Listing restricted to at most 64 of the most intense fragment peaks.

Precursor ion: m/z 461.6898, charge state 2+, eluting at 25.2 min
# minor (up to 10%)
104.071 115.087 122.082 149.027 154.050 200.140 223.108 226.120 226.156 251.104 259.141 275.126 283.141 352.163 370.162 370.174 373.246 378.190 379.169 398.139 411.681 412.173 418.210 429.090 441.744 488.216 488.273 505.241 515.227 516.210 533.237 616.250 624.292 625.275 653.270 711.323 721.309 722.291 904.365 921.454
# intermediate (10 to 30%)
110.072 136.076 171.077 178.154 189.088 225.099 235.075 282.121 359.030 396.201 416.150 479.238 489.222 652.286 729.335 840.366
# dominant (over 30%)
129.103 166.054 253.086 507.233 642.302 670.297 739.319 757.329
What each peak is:
  166.054 y1
  253.086 y2
  416.150 y3
  225.099 b2
  282.121 b3
  379.169 b4
  507.233 b5
  670.297 b6
  757.329 b7
  189.088 y2-CH4SO
  235.075 y2-H2O
  398.139 y3-H2O
  489.222 b5-H2O
  652.286 b6-H2O
  653.270 b6-NH3
  739.319 b7-H2O
  370.162 b7-H2O++
  479.238 a5
  642.302 a6
  729.335 a7
  223.108 YS-CO internal
  226.120 PQ internal
  251.104 YS internal
  283.141 GPQ internal
  370.174 SGPQ internal
  110.072 immonium H
  136.076 immonium Y
Top hit: HSGPQYSM[+15.9949], probability 99%
PTMs: oxidation on M8
Precursor mass error: -0.0 ppm
Bond coverage: 6 of 7
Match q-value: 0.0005
Protein: E3 ubiquitin-protein ligase TRIM33 (TRIM33, Q9UPN9)
Position in protein: 605-612
Organism: Homo sapiens
Observed mass: 921.365 Da
Order not fixed by the main ion series: H1-S2

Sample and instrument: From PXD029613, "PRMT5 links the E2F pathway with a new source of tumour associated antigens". Organism of origin: Homo sapiens. Sample conditions: strain: HCT116; material: colon cancer cells. Protease: none. Data were collected on Orbitrap Fusion Lumos.